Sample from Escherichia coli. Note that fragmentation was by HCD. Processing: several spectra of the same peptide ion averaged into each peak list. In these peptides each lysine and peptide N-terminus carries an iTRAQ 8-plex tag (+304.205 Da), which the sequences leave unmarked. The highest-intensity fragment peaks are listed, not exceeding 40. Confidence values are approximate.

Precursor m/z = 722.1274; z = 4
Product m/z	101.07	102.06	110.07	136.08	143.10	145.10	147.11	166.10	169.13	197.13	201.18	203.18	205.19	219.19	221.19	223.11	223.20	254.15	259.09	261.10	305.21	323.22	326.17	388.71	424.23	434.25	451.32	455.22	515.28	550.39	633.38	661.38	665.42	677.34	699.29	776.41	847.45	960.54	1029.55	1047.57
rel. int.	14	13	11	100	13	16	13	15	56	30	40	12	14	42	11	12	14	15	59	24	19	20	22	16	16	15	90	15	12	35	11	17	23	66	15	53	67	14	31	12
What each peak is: 101.07 is immonium Q, 102.06 is immonium E, 136.08 is immonium Y, 169.13 is PV-CO internal, 197.13 is PV internal, 259.09 is EE internal, 305.21 is tag ion, 326.17 is PVE internal, 434.25 is b1, 451.32 is y1, 455.22 is PVEE internal, 550.39 is y2, 665.42 is y3, 677.34 is b4, 699.29 is PVEEED internal, 776.41 is b5, 847.45 is b6, 960.54 is b7, 1029.55 is b8-H2O, 1047.57 is b8
Best match: EGADVAISYLPVEEEDAQDVK, probability 0.90
Mods: only the fixed ones; Organism: Escherichia coli; Order not shown by the fragments: G2-D4, Y9-Q18